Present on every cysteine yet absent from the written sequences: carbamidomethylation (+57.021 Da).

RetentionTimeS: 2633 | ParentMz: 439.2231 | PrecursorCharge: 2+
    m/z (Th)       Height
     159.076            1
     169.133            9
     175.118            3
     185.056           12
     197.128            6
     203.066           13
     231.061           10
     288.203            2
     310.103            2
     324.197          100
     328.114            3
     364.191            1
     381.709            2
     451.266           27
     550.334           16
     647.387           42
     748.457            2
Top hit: DDPVYIR 99%
Elemental formula: C39H60N10O13
Monoisotopic mass: 876.4341 Da
Explained intensity: 94%
Backbone bonds with an ion: 6 of 6
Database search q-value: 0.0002
Protein: Pre-mRNA-processing protein 45 (prp45, Q09882)
Organism: Schizosaccharomyces pombe
Residues the ladder does not order: none
Fragment matches: 324.197 y5++; 647.387 y5+; 451.266 y3+; 550.334 y4+; 203.066 a2+; 231.061 b2+; 169.133 int. PV-CO; 197.128 int. PV; 328.114 b3+; 175.118 y1+; 288.203 y2+; 381.709 y6++; 310.103 b3-H2O+

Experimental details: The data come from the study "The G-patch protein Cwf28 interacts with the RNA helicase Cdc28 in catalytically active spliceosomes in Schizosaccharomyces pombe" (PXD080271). Taxonomy: Schizosaccharomyces pombe. The study asks which proteins associate with the essential fission yeast G-patch protein Cwf28, to place it within the spliceosome. Native Cwf28-containing complexes were isolated by tandem affinity purification from a TAP-tagged strain and identified by LC-MS/MS. Two biological replicates were each measured in technical duplicate, with no control pulldown. Sample details: strain: h- cwf28-TAP::KanMX4; genotype: Cwf28 C-terminally TAP-tagged; material: tandem affinity purification eluate from cells; treatment: bait: Cwf28-TAP; medium: YE + 5S, 32 °C; extract: tandem affinity purification, tryptic digest. Protease for the digest: trypsin. The spectra come from LTQ Orbitrap Elite, and fragmentation was by HCD.